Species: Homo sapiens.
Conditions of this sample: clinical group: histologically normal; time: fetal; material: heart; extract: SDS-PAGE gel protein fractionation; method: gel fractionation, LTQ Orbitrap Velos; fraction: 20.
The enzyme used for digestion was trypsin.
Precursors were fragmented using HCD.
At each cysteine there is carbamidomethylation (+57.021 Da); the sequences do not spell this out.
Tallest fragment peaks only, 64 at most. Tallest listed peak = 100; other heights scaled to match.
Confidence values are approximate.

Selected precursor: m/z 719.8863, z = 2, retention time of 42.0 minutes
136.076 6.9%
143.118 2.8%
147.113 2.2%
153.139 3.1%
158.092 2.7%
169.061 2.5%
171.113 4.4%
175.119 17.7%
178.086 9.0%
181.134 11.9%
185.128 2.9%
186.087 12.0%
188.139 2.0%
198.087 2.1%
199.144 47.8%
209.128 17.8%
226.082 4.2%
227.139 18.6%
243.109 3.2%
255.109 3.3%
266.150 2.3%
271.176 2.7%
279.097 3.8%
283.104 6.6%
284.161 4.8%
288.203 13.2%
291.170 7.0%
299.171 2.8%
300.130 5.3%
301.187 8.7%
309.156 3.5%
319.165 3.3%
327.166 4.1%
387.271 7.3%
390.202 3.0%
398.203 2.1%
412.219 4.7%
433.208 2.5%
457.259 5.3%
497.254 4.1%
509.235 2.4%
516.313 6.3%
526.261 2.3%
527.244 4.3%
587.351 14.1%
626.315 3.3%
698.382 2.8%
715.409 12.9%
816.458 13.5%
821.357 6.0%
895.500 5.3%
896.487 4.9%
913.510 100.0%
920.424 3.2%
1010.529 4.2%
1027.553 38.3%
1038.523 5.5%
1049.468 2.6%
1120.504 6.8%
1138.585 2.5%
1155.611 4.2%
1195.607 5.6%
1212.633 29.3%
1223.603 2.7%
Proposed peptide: [+42.0106]-ALGQNPTQAEVLR
Match confidence: secure
Molecular formula: C61H103N19O21; Error: +0.3 ppm; Cleavages seen: 11 of 12; Protein: Myosin light chain 3 (MYL3, P08590); Residues: 82-94; Protein's organism: Homo sapiens; Measured neutral mass: 1437.758 Da; Residues the ladder does not order: A1-L2
Labelled peaks:
136.076 6.9% <n/a>
143.118 2.8% <internal LG-CO>
147.113 2.2% <n/a>
153.139 3.1% <n/a>
158.092 2.7% <y1-NH3>
169.061 2.5% <n/a>
171.113 4.4% <internal LG>
175.119 17.7% <y1>
178.086 9.0% <n/a>
181.134 11.9% <n/a>
185.128 2.9% <n/a>
186.087 12.0% <internal GQ>
188.139 2.0% <n/a>
198.087 2.1% <n/a>
199.144 47.8% <a2>
209.128 17.8% <b2-H2O>
226.082 4.2% <n/a>
227.139 18.6% <b2>
243.109 3.2% <internal QN>
255.109 3.3% <n/a>
266.150 2.3% <b3-H2O>
271.176 2.7% <y2-NH3>
279.097 3.8% <n/a>
283.104 6.6% <n/a>
284.161 4.8% <b3>
288.203 13.2% <y2>
291.170 7.0% <n/a>
299.171 2.8% <internal LGQ>
300.130 5.3% <internal GQN>
301.187 8.7% <n/a>
309.156 3.5% <internal PTQ-H2O>
319.165 3.3% <n/a>
327.166 4.1% <internal PTQ>
387.271 7.3% <y3>
390.202 3.0% <n/a>
398.203 2.1% <internal PTQA>
412.219 4.7% <b4>
433.208 2.5% <n/a>
457.259 5.3% <y8(2+)>
497.254 4.1% <n/a>
509.235 2.4% <b5-NH3>
516.313 6.3% <y4>
526.261 2.3% <b5>
527.244 4.3% <internal PTQAE>
587.351 14.1% <y5>
626.315 3.3% <internal PTQAEV>
698.382 2.8% <y6-NH3>
715.409 12.9% <y6>
816.458 13.5% <y7>
821.357 6.0% <n/a>
895.500 5.3% <y8-H2O>
896.487 4.9% <y8-NH3>
913.510 100.0% <y8>
920.424 3.2% <n/a>
1010.529 4.2% <y9-NH3>
1027.553 38.3% <y9>
1038.523 5.5% <n/a>
1049.468 2.6% <n/a>
1120.504 6.8% <n/a>
1138.585 2.5% <y10-NH3>
1155.611 4.2% <y10>
1195.607 5.6% <y11-NH3>
1212.633 29.3% <y11>
1223.603 2.7% <n/a>